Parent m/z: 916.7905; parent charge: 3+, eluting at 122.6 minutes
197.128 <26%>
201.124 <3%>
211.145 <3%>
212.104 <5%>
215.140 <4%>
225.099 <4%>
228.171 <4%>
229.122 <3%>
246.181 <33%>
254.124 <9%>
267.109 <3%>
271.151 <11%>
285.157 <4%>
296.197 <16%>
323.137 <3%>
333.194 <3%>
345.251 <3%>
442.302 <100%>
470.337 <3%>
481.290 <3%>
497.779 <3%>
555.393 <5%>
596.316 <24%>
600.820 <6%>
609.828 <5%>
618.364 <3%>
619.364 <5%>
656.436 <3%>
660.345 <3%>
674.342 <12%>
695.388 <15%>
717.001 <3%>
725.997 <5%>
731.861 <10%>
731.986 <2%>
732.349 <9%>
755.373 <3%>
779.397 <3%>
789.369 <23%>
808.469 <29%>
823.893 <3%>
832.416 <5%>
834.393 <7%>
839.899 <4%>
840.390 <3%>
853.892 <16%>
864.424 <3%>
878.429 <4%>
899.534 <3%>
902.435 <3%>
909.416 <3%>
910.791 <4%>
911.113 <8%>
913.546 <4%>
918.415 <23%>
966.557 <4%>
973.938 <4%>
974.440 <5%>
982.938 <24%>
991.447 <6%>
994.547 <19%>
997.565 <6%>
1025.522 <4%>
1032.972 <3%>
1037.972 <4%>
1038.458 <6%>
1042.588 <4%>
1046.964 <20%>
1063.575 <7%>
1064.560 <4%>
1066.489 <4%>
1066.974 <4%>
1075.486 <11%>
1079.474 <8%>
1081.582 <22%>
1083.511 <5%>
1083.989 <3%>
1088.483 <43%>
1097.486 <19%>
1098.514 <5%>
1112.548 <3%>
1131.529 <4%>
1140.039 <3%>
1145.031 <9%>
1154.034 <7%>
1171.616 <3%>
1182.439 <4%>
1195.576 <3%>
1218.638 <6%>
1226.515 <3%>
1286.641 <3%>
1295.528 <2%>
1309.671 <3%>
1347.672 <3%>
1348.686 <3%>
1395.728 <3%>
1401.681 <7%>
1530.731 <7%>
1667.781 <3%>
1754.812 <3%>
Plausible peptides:
1) NRPIDVIWSHEDDEEEQTIPVVK (0.99)
Modified residues: none | Formula: C120H186N32O42 | Precursor mass error: +3.4 ppm | Explained intensity: 79% | From protein: Uncharacterized protein (CELE_F18C5.10, Q8MQ73) | Residues: 14-36 | Protein's organism: Caenorhabditis elegans | Measured neutral mass: 2747.350 Da | Order not shown by the fragments: N1-R2, P3-I4, V22-K23
Ions assigned:
442.30,y4
1088.48,b18-H2O++
246.18,y2
808.47,b7
197.13,int. PV
596.32,b5
982.94,b16++
789.37,b13++
918.42,b15++
1081.58,b9
1046.96,b17++
994.55,b8
1097.49,b18++
853.89,b14++
296.20,int. PVV
695.39,b6
674.34,b11++
271.15,b2
731.86,b12++
1145.03,b19-H2O++
254.12,b2-NH3
911.11,p-NH3+++
1530.73,y13
1154.03,b19++
1401.68,y12
834.39,y14++
1063.58,b9-H2O
1218.64,b10
1038.46,b17-NH3++
600.82,b10-H2O++
974.44,b16-H2O++ 13C
609.83,b10++
555.39,y5
1037.97,b17-H2O++
913.55,y8
1064.56,b9-NH3
228.17,y2-H2O
973.94,b16-H2O++
910.79,p-H2O+++
225.10,int. SH
1042.59,y9
966.56,a8
215.14,int. TI
656.44,y6
1348.69,b11 13C
1286.64,y11
211.15,int. PI
1171.62,y10
1667.78,y14
345.25,y3
267.11,int. HE
1347.67,b11
909.42,b15-H2O++
481.29,b4
1754.81,y15
497.78,b8++

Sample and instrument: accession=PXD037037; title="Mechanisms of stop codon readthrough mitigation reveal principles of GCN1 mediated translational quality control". Species listed for the study: Caenorhabditis elegans and Homo sapiens. Protease for the digest: trypsin. The peptide ions were fragmented by HCD; the mass spectrometer was Q Exactive HF.